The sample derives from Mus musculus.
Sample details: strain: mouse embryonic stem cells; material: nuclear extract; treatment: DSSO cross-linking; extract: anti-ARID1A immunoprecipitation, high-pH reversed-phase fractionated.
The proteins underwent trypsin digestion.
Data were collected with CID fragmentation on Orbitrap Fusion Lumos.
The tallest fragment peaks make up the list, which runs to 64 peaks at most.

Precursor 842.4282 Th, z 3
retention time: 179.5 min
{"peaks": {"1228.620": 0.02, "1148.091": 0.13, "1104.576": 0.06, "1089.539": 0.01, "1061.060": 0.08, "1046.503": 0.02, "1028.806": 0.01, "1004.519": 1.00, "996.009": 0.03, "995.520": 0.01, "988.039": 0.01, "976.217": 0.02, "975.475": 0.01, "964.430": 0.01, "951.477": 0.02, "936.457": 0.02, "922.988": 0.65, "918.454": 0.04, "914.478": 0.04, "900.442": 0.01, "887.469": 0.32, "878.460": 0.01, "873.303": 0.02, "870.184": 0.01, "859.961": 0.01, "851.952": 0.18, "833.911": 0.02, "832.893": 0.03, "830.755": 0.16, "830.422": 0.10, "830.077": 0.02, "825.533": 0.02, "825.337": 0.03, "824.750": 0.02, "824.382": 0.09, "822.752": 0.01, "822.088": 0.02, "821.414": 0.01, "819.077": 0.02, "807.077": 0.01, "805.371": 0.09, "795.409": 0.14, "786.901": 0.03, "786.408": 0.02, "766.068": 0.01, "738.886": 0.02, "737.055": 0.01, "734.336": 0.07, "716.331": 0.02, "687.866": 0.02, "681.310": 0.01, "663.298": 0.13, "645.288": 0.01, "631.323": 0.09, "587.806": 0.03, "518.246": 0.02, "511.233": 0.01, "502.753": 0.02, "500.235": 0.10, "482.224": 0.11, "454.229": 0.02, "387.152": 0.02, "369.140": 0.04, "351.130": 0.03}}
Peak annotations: 502.753 y8++, 587.806 y10++ +AV, 631.323 y11++ +S, 687.866 y12++ +L, 795.409 y14++ +NT, 851.952 y15++ +L, 887.469 y16++ +A, 922.988 y17++ +A, 1061.060 y19++ +LY, 1104.576 y20++ +S, 1148.091 y21++ +S, 518.246 b5, 681.310 b6 +Y, 936.457 b9 +AAL, 786.408 y14-H2O++, 786.901 y14-NH3++, 878.460 y16-H2O++, 914.478 y17-NH3++, 995.520 y18-H2O++, 996.009 y18-NH3++, 387.152 b4-H2O, 500.235 b5-H2O, 663.298 b6-H2O, 734.336 b7-H2O, 805.371 b8-H2O, 918.454 b9-H2O
Possible sequences:
- ETSSLYAALNTLSAVREEVESQK (near certain, 99%)
Chemical formula: C107H177N29O41; Theoretical neutral mass: 2524.2657 Da; Precursor mass error: -1.1 ppm; Matched intensity: 54%; Cleavages seen: 12 of 22; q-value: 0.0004; From protein: Serine protease FAM111A (Fam111a, Q9D2L9); Residues: 97-119